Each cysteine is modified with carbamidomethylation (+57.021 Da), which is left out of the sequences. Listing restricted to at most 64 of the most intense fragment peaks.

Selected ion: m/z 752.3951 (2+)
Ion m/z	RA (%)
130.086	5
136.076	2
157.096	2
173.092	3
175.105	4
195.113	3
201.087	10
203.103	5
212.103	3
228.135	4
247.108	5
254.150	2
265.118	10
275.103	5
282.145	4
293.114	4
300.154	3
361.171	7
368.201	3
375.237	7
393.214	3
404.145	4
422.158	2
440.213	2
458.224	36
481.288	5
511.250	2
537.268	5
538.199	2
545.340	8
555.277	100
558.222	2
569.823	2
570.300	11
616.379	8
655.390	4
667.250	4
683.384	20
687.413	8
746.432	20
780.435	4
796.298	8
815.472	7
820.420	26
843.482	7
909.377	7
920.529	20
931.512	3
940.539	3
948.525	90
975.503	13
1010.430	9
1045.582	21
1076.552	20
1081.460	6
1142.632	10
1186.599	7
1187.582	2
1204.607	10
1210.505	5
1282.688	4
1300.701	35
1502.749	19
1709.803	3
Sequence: EAVQTCQAAGITVR
Confidence: 90%
Also possible: none close
Molecular formula: C61H106N20O22S
Mass error: +16.3 ppm
Bond coverage: 9 of 13
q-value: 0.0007
Matched peaks: 1076.55 (y10); 975.50 (y9); 201.09 (b2); 1204.61 (y11); 687.41 (y7); 616.38 (y6); 545.34 (y5); 815.47 (y8); 375.24 (y3); 1186.60 (y11-H2O); 282.15 (b3-H2O); 300.15 (b3); 173.09 (a2); 511.25 (b5-H2O); 1187.58 (y11-NH3)

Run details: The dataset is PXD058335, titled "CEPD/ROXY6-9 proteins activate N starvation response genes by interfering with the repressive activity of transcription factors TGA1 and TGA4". Species sampled: Arabidopsis thaliana. The sample: strain: Col-0; material: root; treatment: biotin 150 µM, 1 h; extract: streptavidin pull-down of biotinylated proteins. Digestion enzyme: trypsin. Acquired on Q Exactive HF. Fragment peaks have been charge-reduced to 1+ wherever their charge could be determined.